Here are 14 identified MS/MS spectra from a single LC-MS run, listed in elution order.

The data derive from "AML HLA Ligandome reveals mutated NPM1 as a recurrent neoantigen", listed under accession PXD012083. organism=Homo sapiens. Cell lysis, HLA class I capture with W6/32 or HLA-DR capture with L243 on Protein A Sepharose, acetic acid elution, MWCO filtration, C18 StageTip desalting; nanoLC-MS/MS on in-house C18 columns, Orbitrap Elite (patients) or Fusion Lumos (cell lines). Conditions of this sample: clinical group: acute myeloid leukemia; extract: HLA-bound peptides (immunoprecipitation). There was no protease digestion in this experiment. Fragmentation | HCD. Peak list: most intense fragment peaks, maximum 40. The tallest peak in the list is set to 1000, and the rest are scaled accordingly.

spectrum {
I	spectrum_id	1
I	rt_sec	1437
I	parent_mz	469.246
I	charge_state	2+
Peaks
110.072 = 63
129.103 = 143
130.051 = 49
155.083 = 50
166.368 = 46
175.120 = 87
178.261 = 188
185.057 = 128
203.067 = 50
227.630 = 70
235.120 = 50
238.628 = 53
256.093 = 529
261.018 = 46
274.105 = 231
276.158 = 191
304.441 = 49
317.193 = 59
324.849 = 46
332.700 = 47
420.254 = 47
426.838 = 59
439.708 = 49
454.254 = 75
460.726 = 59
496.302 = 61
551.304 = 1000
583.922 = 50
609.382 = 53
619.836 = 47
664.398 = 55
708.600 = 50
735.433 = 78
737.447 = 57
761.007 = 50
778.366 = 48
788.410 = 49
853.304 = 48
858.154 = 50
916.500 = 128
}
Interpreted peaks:
* 110.072 = imm(H)
* 175.120 = y1
* 185.057 = b2-H2O
* 203.067 = b2
* 227.630 = y4 2+
* 235.120 = internal PH
* 256.093 = b3-H2O
* 274.105 = b3
* 276.158 = y5 2+
* 317.193 = y3
* 332.700 = y6 2+
* 454.254 = y4
* 551.304 = y5
* 664.398 = y6
* 735.433 = y7
Peptide call: DSALPHAAR
How sure: high, 99%
Molecular formula: C39H64N14O13 | Monoisotopic mass: 936.4777 Da | Organism: Homo sapiens

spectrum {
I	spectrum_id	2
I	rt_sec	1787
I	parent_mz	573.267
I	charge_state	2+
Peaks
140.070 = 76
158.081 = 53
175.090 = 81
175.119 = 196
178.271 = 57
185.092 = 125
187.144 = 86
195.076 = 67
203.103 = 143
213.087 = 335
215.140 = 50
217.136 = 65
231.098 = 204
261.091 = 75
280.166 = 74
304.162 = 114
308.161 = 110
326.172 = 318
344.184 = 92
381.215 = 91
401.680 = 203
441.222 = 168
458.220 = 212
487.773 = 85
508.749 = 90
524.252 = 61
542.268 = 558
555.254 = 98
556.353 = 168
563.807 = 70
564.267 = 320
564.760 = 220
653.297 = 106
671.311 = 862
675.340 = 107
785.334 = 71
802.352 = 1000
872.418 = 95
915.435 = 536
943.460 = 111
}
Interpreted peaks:
* 175.119 = y1
* 187.144 = internal TL-CO
* 203.103 = a2
* 213.087 = b2-H2O
* 215.140 = internal TL
* 231.098 = b2
* 261.091 = internal ME
* 304.162 = y2
* 326.172 = b3-H2O
* 344.184 = b3
* 401.680 = y6 2+
* 441.222 = y3
* 458.220 = y7 2+
* 508.749 = y8 2+
* 542.268 = y4
* 564.267 = precursor-H2O 2+
* 653.297 = y5-H2O
* 671.311 = y5
* 802.352 = y6
* 915.435 = y7
Peptide call: ETLMETHER
How sure: high, 99%
Molecular formula: C46H76N14O18S | Monoisotopic mass: 1144.5183 Da | Organism: Homo sapiens

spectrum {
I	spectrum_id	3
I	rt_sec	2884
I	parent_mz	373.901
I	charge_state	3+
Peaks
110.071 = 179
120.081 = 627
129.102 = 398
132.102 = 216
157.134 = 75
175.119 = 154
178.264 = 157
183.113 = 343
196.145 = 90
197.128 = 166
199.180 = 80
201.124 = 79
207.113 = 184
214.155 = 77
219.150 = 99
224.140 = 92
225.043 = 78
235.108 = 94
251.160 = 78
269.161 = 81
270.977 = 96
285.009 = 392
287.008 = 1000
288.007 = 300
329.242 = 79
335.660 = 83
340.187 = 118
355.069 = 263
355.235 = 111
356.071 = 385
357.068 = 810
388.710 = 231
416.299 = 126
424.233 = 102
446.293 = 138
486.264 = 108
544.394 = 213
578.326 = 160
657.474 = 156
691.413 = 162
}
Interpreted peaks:
* 120.081 = imm(F)
* 175.119 = y1
* 201.124 = a2
* 329.242 = y5 2+
* 416.299 = y3
* 446.293 = y7 2+
* 544.394 = y4
* 657.474 = y5
Peptide call: EVSFIKKLR
How sure: high, 98%
Molecular formula: C52H90N14O13 | Monoisotopic mass: 1118.6812 Da | Organism: Homo sapiens

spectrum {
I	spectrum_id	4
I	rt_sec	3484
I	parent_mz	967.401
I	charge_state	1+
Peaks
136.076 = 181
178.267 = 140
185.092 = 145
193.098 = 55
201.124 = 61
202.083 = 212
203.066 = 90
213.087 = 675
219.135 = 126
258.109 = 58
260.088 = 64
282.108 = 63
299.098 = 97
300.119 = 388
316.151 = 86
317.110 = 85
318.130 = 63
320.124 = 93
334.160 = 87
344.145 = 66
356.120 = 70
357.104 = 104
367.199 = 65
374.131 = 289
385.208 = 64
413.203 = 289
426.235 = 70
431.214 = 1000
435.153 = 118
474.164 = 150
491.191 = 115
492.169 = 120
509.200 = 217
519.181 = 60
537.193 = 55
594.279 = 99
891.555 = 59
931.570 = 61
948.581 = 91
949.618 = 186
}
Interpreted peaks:
* 136.076 = imm(Y)
* 185.092 = internal PD-CO
* 201.124 = y2-H2O
* 202.083 = b2
* 203.066 = internal SD
* 213.087 = internal PD
* 219.135 = y2
* 260.088 = internal SDG
* 282.108 = internal PDS-H2O
* 300.119 = internal PDS
* 316.151 = y3-H2O
* 317.110 = b3
* 334.160 = y3
* 356.120 = b4-H2O
* 357.104 = b4-NH3
* 374.131 = b4
* 413.203 = y4-H2O
* 431.214 = y4
* 509.200 = a5
* 519.181 = b5-H2O
* 537.193 = b5
* 594.279 = y5
Peptide call: NSDGYPDSL
How sure: high, 99%
Molecular formula: C40H58N10O18 | Monoisotopic mass: 966.3931 Da | Organism: Homo sapiens

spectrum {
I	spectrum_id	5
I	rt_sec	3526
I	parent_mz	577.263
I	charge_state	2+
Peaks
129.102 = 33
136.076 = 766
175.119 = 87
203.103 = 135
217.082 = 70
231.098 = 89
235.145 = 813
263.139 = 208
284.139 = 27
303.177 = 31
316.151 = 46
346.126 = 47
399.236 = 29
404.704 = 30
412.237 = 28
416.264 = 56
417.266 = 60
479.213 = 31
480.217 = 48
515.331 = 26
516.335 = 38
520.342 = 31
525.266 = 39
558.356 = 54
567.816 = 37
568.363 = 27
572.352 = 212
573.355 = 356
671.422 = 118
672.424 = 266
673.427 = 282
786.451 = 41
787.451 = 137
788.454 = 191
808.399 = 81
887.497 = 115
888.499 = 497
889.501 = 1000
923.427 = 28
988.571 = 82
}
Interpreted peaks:
* 136.076 = imm(Y)
* 203.103 = a2
* 231.098 = b2
* 263.139 = y4 2+
* 346.126 = b3
* 404.704 = y6 2+
* 412.237 = internal PWK
* 525.266 = y4
* 808.399 = y6
* 923.427 = y7
Peptide call: TEDPWKTNY
How sure: fairly high, 90%
Molecular formula: C52H72N12O18 | Monoisotopic mass: 1152.5088 Da | Organism: Homo sapiens

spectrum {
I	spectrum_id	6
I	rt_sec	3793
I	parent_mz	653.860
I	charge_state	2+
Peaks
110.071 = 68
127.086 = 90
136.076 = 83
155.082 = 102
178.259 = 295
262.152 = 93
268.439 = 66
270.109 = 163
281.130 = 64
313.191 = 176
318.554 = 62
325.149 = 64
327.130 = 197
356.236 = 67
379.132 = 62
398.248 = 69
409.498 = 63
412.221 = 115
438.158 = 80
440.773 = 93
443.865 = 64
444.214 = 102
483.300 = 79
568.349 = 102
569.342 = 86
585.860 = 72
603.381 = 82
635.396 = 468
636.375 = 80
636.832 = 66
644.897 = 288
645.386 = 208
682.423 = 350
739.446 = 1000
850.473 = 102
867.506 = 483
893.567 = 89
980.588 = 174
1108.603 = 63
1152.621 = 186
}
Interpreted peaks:
* 127.086 = a2
* 155.082 = b2
* 262.152 = y2
* 270.109 = internal PGD
* 327.130 = b4
* 568.349 = y5-NH3
* 682.423 = y6
* 739.446 = y7
* 850.473 = y8-NH3
* 867.506 = y8
* 980.588 = y9
Peptide call: GPGDLQGPPIISR
How sure: high, 99%
Molecular formula: C57H95N17O18 | Monoisotopic mass: 1305.7041 Da | Organism: Homo sapiens

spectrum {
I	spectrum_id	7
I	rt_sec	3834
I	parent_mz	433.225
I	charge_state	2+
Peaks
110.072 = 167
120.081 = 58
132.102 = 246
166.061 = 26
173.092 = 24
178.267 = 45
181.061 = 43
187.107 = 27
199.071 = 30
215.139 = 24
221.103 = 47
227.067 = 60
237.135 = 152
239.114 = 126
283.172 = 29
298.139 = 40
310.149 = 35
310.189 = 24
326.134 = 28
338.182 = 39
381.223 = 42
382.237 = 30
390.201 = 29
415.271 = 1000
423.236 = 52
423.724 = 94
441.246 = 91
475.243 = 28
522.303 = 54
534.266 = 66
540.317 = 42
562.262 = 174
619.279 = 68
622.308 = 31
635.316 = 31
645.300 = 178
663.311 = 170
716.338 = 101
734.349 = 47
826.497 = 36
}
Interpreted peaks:
* 110.072 = imm(H)
* 132.102 = y1
* 173.092 = internal TA
* 199.071 = a2
* 221.103 = internal HT-H2O
* 227.067 = b2
* 237.135 = internal VH
* 239.114 = internal HT
* 298.139 = a3
* 310.149 = internal HTA
* 326.134 = b3
* 338.182 = internal VHT
* 423.236 = y4-H2O
* 441.246 = y4
* 522.303 = y5-H2O
* 534.266 = a5
* 540.317 = y5
* 562.262 = b5
* 635.316 = a6
* 645.300 = b6-H2O
* 663.311 = b6
* 716.338 = b7-H2O
* 734.349 = b7
Peptide call: [-17.0265]-QDVVHTAL
How sure: high, 99%
Molecular formula: C38H60N10O13 | Monoisotopic mass: 864.4341 Da | Organism: Homo sapiens

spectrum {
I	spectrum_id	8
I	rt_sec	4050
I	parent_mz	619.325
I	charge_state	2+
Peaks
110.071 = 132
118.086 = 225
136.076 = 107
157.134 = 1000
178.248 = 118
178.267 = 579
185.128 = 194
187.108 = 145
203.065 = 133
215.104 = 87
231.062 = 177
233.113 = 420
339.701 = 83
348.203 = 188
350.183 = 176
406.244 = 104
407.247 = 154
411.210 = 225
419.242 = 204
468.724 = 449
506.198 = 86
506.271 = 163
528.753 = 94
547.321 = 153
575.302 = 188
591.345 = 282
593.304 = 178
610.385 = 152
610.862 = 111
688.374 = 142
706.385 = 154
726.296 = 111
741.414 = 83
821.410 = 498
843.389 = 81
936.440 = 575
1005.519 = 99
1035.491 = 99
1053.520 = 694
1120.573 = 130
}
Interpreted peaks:
* 110.071 = imm(H)
* 118.086 = y1
* 157.134 = a2
* 185.128 = b2
* 215.104 = y2-H2O
* 233.113 = y2
* 348.203 = internal PLH
* 419.242 = internal PLHA
* 506.271 = internal PLHAS
* 593.304 = internal PLHASS
* 843.389 = y8
* 1053.520 = y10
* 1120.573 = b11
Peptide call: AIPLHASSLDDV
How sure: fairly high, 90%
Molecular formula: C54H88N14O19 | Monoisotopic mass: 1236.6350 Da | Organism: Homo sapiens

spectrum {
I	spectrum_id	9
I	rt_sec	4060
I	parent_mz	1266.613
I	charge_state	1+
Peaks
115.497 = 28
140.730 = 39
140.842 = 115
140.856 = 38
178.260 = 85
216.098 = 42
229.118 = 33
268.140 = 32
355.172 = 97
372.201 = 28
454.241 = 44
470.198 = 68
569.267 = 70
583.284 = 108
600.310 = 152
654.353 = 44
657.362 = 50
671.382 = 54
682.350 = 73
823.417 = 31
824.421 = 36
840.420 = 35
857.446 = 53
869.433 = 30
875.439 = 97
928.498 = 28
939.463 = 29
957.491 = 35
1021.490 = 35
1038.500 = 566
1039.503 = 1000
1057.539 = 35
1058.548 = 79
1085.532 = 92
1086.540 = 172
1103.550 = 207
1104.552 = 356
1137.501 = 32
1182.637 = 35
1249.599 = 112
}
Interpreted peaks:
* 229.118 = b2
* 372.201 = internal SQR
* 583.284 = b5-NH3
* 600.310 = b5
* 682.350 = b6-NH3
* 823.417 = y6
* 939.463 = b8-NH3
* 1038.500 = y8
* 1057.539 = a9
* 1085.532 = b9
Peptide call: IDSQRVWAEY
How sure: fairly high, 90%
Molecular formula: C57H83N15O18 | Monoisotopic mass: 1265.6041 Da | Organism: Homo sapiens

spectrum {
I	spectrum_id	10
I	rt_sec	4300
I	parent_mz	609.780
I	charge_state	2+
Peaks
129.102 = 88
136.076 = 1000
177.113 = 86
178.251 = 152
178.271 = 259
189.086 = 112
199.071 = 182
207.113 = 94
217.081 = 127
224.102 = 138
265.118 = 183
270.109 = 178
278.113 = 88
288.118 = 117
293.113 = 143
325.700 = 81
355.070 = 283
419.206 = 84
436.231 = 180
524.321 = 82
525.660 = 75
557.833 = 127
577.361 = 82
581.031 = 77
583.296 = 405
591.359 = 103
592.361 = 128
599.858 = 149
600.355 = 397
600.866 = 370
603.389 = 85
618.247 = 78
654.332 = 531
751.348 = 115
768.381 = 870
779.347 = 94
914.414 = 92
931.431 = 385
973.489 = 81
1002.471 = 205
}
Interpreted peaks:
* 136.076 = imm(Y)
* 189.086 = a2
* 199.071 = b2-H2O
* 217.081 = b2
* 270.109 = b3-H2O
* 278.113 = internal YN
* 288.118 = b3
* 419.206 = y3-NH3
* 436.231 = y3
* 583.296 = y4
* 618.247 = b6-H2O
* 654.332 = y5
* 751.348 = y6-NH3
* 768.381 = y6
* 914.414 = y7-NH3
* 931.431 = y7
* 1002.471 = y8
Peptide call: ESAYNAFNRF
How sure: high, 99%
Molecular formula: C55H75N15O17 | Monoisotopic mass: 1217.5465 Da | Organism: Homo sapiens

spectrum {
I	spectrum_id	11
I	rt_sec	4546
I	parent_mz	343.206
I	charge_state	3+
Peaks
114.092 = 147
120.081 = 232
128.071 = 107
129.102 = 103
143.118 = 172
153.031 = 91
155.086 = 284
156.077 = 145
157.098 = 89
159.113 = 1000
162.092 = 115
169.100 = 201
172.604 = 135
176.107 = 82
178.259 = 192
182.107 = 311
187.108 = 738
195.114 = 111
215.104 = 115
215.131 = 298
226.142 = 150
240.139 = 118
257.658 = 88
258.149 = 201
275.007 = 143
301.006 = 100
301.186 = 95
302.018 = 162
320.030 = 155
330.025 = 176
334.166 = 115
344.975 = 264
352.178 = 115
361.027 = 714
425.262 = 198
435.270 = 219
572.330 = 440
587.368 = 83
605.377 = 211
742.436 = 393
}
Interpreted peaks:
* 120.081 = imm(F)
* 156.077 = y1
* 159.113 = a2
* 169.100 = b2-H2O
* 187.108 = b2
* 425.262 = y3
* 572.330 = y4
* 742.436 = y6
Peptide call: SVVGLFLRH
How sure: high, 99%
Molecular formula: C48H78N14O11 | Monoisotopic mass: 1026.5974 Da | Organism: Homo sapiens

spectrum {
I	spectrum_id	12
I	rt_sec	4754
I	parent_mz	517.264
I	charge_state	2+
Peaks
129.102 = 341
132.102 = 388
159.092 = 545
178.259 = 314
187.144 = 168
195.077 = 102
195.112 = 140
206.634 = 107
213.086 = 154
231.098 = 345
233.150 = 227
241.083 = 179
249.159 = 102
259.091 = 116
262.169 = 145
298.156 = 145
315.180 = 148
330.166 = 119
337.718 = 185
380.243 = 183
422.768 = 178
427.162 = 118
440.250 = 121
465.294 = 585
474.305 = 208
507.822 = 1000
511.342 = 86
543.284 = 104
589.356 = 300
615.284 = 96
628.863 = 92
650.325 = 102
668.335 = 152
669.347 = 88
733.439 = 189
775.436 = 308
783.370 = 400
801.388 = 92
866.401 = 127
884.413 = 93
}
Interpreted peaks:
* 132.102 = y1
* 159.092 = imm(W)
* 231.098 = a2
* 233.150 = y2
* 241.083 = b2-H2O
* 259.091 = b2
* 330.166 = y3-H2O
* 427.162 = b3-H2O
* 589.356 = y5
* 668.335 = b5-H2O
* 775.436 = y6
* 783.370 = b6-H2O
* 884.413 = b7-H2O
Peptide call: EEWKLDTL
How sure: high, 98%
Molecular formula: C47H72N10O16 | Monoisotopic mass: 1032.5128 Da

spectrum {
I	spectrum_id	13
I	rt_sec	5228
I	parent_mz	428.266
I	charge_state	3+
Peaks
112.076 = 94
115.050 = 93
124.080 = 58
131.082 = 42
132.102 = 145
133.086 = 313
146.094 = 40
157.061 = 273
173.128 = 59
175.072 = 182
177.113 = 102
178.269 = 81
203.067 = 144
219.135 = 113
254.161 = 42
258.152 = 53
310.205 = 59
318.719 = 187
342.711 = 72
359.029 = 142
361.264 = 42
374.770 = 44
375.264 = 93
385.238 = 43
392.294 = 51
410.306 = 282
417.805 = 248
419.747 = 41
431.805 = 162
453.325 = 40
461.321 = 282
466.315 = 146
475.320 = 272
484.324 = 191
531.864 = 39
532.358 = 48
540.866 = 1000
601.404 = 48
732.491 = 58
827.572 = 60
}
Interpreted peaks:
* 132.102 = y1
* 175.072 = a2
* 203.067 = b2
* 219.135 = y2
* 419.747 = b7 2+
* 531.864 = y9-H2O 2+
* 532.358 = y9-NH3 2+
* 540.866 = y9 2+
* 601.404 = y5
* 827.572 = y7
Peptide call: SDPRIIRLISL
How sure: high, 99%
Molecular formula: C57H103N17O16 | Monoisotopic mass: 1281.7769 Da | Organism: Homo sapiens

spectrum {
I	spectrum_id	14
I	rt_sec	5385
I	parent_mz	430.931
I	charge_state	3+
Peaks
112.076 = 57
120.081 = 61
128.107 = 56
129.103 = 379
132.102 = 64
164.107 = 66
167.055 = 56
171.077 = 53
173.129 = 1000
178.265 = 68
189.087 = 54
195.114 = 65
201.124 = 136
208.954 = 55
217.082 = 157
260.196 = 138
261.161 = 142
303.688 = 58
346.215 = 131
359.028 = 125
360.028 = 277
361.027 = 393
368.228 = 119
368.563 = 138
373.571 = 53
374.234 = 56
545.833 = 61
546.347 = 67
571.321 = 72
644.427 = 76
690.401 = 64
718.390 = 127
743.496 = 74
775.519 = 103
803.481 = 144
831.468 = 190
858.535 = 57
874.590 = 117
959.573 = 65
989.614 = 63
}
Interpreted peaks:
* 120.081 = imm(F)
* 132.102 = y1
* 173.129 = a2
* 201.124 = b2
* 260.196 = y2
* 545.833 = y9 2+
* 775.519 = y6
* 874.590 = y7
* 989.614 = y8
Peptide call: TVTDVVRFIKL
How sure: high, 99%
Molecular formula: C60H103N15O16 | Monoisotopic mass: 1289.7707 Da | Organism: Homo sapiens